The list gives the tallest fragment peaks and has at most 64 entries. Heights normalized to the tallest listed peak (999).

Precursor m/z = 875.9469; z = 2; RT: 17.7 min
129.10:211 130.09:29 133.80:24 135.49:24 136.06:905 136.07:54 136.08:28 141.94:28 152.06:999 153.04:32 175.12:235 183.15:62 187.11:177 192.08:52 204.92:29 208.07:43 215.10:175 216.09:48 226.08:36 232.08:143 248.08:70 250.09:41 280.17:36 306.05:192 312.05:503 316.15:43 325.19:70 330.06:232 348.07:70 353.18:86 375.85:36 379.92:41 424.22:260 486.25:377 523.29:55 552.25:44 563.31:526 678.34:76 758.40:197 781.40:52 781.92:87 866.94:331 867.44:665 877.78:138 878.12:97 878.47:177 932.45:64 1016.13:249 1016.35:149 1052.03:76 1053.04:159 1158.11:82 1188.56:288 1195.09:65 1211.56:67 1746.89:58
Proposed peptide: [-17.0265]-QAGLAVAGEHRDSTLSR 0.90
PTMs: cyclisation to pyroglutamate on the N-terminus
Formula: C72H119N25O26
Theoretical neutral mass: 1749.8758 Da
Mass error: +2.0 ppm
Intensity explained: 33%
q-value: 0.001
Protein: TonB accessory protein exbB (exbB, A0A0H3CAE9)
Location: 168-184
Organism: Caulobacter vibrioides
Neutral mass: 1749.879 Da
Stretches of unproven order: Q1-L4, A7-E9, H10-R11, S13-S16
Peak labels:
129.10 211 ?
130.09 29 ?
133.80 24 ?
135.49 24 ?
136.06 905 ?
136.07 54 ?
136.08 28 ?
141.94 28 ?
152.06 999 ?
153.04 32 ?
175.12 235 y1
183.15 62 ?
187.11 177 ?
192.08 52 ?
204.92 29 ?
208.07 43 ?
215.10 175 ?
216.09 48 ?
226.08 36 ?
232.08 143 ?
248.08 70 ?
250.09 41 ?
280.17 36 ?
306.05 192 ?
312.05 503 ?
316.15 43 ?
325.19 70 a4
330.06 232 ?
348.07 70 ?
353.18 86 b4
375.85 36 ?
379.92 41 ?
424.22 260 b5
486.25 377 y8++
523.29 55 b6
552.25 44 ?
563.31 526 y5
678.34 76 y6
758.40 197 ?
781.40 52 ?
781.92 87 ?
866.94 331 prec-H2O++
867.44 665 prec-H2O++ isotope
877.78 138 ?
878.12 97 ?
878.47 177 ?
932.45 64 ?
1016.13 249 ?
1016.35 149 ?
1052.03 76 ?
1053.04 159 ?
1158.11 82 ?
1188.56 288 b12
1195.09 65 ?
1211.56 67 y11-NH3
1746.89 58 ?

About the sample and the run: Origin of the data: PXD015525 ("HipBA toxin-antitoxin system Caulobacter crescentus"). Material from Caulobacter vibrioides NA1000 was analysed. Sample details: strain: NA1000; material: cells; genotype: wild type; time: exponential phase; medium: PYE; extract: SCX fraction, IMAC phosphopeptide enrichment. The proteins had been digested by trypsin. The peptide ions were fragmented by HCD; the mass spectrometer was Q Exactive.